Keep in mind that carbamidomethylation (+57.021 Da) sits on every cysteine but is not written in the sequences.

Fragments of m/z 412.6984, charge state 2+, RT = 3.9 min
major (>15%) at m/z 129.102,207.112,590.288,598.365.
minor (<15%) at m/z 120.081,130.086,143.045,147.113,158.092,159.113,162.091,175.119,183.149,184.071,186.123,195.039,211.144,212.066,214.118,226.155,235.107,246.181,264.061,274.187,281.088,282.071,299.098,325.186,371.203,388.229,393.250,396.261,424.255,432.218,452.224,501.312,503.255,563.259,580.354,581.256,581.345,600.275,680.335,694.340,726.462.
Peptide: SFSAQER - 70% / none of these - 30%
Matched peaks: imm F 120.081, y1-NH3 158.092, y1 175.119, a2 207.112, b2 235.107, y3 432.218, y4 503.255, y5 590.288

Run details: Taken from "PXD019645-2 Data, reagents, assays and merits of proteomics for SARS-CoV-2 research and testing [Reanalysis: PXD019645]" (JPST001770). The sample was digested using trypsin. MS instrument: Orbitrap Fusion Lumos.